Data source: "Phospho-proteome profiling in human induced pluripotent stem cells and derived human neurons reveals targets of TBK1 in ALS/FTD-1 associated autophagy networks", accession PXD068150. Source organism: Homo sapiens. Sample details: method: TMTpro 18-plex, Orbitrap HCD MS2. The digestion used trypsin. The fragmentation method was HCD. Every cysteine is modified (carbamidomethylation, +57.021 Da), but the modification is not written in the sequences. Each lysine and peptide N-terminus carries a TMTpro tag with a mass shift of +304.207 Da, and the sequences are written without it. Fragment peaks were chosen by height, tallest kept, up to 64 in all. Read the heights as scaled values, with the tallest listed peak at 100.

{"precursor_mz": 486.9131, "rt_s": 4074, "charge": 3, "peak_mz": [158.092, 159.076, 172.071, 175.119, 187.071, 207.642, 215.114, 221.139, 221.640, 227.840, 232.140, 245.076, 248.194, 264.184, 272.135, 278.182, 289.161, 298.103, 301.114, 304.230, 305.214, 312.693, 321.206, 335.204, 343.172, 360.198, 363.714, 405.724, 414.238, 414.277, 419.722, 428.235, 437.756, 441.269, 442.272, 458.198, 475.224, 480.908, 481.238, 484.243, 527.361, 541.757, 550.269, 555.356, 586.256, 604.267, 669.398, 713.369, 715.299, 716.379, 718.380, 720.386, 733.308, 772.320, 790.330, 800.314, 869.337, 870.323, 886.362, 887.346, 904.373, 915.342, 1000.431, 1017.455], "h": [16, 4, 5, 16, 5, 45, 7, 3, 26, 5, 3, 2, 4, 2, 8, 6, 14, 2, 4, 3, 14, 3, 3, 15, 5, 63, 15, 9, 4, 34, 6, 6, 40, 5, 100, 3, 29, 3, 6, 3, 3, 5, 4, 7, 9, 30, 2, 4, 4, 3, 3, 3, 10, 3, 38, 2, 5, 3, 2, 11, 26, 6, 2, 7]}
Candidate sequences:
1. HLNGEEDAGGR	secure
Precursor mass error: -0.6 ppm; Matched intensity: 79%; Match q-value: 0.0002; Protein: DNA (cytosine-5)-methyltransferase 3B (DNMT3B, Q9UBC3); Location: 7-17; Taxon: Homo sapiens; Order not fixed by the main ion series: none
Peak identities: 158.092 (y1-NH3), 159.076 (internal GE-CO), 172.071 (internal NG), 175.119 (y1), 187.071 (internal GE), 215.114 (y2-NH3), 221.640 (b1++), 232.140 (y2), 245.076 (internal ED), 272.135 (y3-NH3), 278.182 (b2++), 289.161 (y3), 301.114 (internal NGE), 305.214 (tag ion), 335.204 (b3++), 343.172 (y4-NH3), 360.198 (y4), 363.714 (b4++), 414.277 (a1), 419.722 (b5-NH3++), 428.235 (b5++), 442.272 (b1), 458.198 (y5-NH3), 475.224 (y5), 480.908 (prec-H2O+++), 481.238 (prec-NH3+++), 484.243 (b6-NH3++), 527.361 (a2), 541.757 (b7-NH3++), 550.269 (b7++), 555.356 (b2), 586.256 (y6-H2O), 604.267 (y6), 669.398 (b3), 715.299 (y7-H2O), 733.308 (y7), 772.320 (y8-H2O), 790.330 (y8), 886.362 (y9-H2O), 887.346 (y9-NH3), 904.373 (y9), 1000.431 (y10-NH3), 1017.455 (y10)